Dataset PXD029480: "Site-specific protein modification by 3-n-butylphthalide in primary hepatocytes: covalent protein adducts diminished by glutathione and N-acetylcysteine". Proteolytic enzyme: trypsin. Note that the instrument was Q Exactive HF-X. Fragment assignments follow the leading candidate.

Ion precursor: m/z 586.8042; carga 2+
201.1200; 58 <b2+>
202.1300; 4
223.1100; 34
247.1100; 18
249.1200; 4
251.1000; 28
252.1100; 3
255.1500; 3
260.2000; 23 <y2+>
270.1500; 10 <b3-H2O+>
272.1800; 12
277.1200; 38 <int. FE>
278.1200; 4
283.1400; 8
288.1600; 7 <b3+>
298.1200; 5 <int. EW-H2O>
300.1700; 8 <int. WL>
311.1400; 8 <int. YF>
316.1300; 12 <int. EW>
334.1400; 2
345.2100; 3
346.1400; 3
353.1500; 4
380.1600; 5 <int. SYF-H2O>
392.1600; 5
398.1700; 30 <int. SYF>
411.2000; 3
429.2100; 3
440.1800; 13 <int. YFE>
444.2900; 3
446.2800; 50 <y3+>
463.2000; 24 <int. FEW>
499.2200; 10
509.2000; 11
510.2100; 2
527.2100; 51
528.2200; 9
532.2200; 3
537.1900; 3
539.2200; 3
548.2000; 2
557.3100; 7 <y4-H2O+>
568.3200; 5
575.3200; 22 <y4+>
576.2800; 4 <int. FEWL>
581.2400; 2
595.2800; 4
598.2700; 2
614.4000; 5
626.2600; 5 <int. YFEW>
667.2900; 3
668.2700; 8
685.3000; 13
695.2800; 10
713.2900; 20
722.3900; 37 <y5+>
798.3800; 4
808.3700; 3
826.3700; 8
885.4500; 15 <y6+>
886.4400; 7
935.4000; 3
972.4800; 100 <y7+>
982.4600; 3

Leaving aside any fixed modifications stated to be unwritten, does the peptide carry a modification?
Negative.

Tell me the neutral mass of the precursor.
Result 1171.594 Da; calc: (m/z − 1.00728) × 2.

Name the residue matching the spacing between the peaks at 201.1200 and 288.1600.
Observed 87.0400, residue mass 87.0320, matched to serine (S).

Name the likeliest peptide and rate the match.
TVSYFEWLK, 0.99

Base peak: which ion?
The peak at m/z 972.4800 is assigned to y7+, which represents the last 7 residues (SYFEWLK), charge 1+.